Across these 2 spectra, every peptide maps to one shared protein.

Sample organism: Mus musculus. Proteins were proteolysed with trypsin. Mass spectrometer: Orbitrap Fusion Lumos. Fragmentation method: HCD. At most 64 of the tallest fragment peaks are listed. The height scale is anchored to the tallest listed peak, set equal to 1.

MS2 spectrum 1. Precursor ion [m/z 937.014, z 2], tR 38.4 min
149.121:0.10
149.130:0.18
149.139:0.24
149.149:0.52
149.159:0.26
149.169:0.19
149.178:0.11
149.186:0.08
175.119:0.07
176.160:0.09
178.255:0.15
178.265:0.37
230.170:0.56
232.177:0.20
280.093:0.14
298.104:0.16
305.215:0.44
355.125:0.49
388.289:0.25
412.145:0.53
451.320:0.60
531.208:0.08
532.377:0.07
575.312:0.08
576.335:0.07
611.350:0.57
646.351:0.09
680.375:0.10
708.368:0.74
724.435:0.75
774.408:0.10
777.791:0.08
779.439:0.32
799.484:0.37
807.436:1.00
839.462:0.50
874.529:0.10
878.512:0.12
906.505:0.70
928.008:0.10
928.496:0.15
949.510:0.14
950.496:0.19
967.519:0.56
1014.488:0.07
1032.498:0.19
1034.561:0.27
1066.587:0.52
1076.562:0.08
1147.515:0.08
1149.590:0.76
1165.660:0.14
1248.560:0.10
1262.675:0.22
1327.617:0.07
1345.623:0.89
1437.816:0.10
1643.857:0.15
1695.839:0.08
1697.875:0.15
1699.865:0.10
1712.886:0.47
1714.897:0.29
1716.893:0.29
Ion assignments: 451.320 [y1], 611.350 [y2], 724.435 [y3], 839.462 [y4], 967.519 [y5], 1066.587 [y6], 1165.660 [y7], 799.484 [y8^2], 708.368 [b3], 807.436 [b4], 906.505 [b5], 1034.561 [b6], 1149.590 [b7], 1262.675 [b8], 949.510 [y5-H2O], 950.496 [y5-NH3], 680.375 [a3], 779.439 [a4], 878.512 [a5], 928.008 [precursor-H2O^2], 928.496 [precursor-NH3^2], 532.377 [internal K[TMTpro]V], 305.215 [tag ion]
Candidates:
1. C[Carbamidomethyl]DK[TMTpro]VVQDLC[Carbamidomethyl]K[TMTpro], secure, 99%

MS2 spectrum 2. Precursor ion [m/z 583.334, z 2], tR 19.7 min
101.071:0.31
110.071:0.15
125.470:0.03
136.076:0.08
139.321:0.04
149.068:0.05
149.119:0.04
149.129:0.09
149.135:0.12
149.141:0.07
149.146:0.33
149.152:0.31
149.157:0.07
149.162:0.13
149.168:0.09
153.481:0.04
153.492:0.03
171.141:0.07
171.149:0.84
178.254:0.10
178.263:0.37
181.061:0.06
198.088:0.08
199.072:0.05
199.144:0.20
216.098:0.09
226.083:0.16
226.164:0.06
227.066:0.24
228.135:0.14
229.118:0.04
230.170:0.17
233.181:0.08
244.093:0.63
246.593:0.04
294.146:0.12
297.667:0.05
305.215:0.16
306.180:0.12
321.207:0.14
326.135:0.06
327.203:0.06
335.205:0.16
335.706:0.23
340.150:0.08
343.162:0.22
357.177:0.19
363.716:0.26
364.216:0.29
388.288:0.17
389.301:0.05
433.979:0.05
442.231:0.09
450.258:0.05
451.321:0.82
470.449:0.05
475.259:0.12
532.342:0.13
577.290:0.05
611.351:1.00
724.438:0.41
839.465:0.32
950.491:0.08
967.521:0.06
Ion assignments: 451.321 [y1], 611.351 [y2], 724.438 [y3], 839.465 [y4], 967.521 [y5], 199.144 [b2], 327.203 [b3], 442.231 [b4], 950.491 [y5-NH3], 475.259 [y5-H2O^2], 171.149 [a2], 343.162 [internal VQD], 357.177 [internal QDL], 101.071 [Q immonium], 305.215 [tag ion]
Candidates:
1. VVQDLC[Carbamidomethyl]K[TMTpro], secure, 98%

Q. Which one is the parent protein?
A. Electron transfer flavoprotein subunit alpha, mitochondrial (Etfa, Q99LC5).

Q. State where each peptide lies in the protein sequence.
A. CDKVVQDLCK (60-69), VVQDLCK (63-69).

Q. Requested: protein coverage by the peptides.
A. They cover 10 of 333 residues (3%).